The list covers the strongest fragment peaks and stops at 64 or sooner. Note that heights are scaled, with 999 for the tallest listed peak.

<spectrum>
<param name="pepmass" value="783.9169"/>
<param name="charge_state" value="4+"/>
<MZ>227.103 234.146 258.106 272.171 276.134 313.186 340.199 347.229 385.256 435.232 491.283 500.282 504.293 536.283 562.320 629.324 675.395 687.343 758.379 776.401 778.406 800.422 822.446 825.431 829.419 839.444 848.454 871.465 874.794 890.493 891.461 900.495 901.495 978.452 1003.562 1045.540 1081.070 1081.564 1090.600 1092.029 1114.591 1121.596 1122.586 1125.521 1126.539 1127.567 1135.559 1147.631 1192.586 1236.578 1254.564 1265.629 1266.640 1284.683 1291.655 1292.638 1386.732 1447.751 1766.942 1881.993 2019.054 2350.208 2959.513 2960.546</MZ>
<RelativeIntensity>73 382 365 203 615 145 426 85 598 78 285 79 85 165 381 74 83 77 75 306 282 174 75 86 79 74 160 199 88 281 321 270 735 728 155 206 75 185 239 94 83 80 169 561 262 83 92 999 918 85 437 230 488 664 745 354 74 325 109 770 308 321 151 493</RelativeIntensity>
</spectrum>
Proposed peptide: TAPNKFEALAAHDAIVQAHGSLNTLAGSLSK, 99%
Mods: none; Chemical formula: C137H222N40O44; Precursor error: +0.7 ppm; Explained intensity: 36%; Bond coverage: 17 of 30; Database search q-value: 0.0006; Species: Verticillium dahliae; Measured neutral mass: 3131.638 Da; Order not fixed by the main ion series: T1-A2, P3-L9, A14-V16, Q17-A18, N23-T24, G27-S28, S30-K31
Annotation:
1147.631: y12
1881.993: y19
1284.683: y13
2960.546: y29
340.199: int PNK
234.146: y2
562.320: y6
2019.054: y20
491.283: y5
890.493: y9
1090.600: y11
1045.540: y21²⁺
1081.564: y22²⁺ isotope
1003.562: y10
1766.942: y18
825.431: b16²⁺
347.229: y3
1114.591: b11
675.395: y7
687.343: int PNKFEA
1081.070: y22²⁺

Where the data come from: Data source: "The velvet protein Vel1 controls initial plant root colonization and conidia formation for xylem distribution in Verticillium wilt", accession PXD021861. Sample species: Verticillium dahliae JR2. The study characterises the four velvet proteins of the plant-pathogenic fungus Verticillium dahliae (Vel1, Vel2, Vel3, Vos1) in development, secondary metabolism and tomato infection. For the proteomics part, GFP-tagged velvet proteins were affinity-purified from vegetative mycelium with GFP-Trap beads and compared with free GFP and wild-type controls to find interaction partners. Enzyme: trypsin. Measured on Q Exactive HF. Processing: isotope clusters collapsed and converted to charge 1; other peaks left as measured.